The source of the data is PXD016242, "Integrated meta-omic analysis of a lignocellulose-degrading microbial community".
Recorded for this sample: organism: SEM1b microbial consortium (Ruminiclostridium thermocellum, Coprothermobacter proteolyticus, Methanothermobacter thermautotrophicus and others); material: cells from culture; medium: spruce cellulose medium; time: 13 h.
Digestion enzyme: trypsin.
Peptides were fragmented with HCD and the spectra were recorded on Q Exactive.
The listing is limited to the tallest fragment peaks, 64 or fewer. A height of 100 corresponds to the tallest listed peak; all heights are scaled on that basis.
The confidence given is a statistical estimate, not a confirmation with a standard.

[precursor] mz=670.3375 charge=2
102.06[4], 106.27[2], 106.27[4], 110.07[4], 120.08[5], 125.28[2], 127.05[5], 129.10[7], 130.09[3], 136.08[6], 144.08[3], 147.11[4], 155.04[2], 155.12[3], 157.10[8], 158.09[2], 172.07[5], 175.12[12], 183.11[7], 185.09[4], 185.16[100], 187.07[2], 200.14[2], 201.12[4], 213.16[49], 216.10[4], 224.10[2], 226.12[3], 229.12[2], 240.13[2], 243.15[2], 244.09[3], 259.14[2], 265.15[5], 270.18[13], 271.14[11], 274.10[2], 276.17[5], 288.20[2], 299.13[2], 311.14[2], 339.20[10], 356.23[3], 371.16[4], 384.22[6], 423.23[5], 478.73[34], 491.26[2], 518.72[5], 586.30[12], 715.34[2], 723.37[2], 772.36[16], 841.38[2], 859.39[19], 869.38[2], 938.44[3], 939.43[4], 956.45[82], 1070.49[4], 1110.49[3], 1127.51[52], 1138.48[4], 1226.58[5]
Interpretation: IVGNPSGEYFTR
Match probability: 99%
Other contenders: none found
PTMs: none
Formula: C60H90N16O19
Bonds covered: 11 of 11
Species: Acetivibrio thermocellus
Precursor neutral mass: 1338.660 Da
Order not shown by the fragments: none
Peak annotations:
102.06  immonium E
120.08  immonium F
129.10  VG-28 internal
136.08  immonium Y
144.08  GN-28 internal
157.10  VG internal
158.09  y1-17
172.07  GN internal
175.12  y1
185.09  PS internal
185.16  a2
187.07  GE internal
213.16  b2
259.14  y2-17
270.18  b3
271.14  VGN internal
274.10  SGE internal
276.17  y2
299.13  NPS internal
311.14  YF internal
356.23  a4
371.16  PSGE internal
384.22  b4
423.23  y3
478.73  y8^2
586.30  y4
715.34  y5
772.36  y6
841.38  y7-18
859.39  y7
938.44  y8-18
956.45  y8
1070.49  y9
1110.49  y10-17
1127.51  y10
1226.58  y11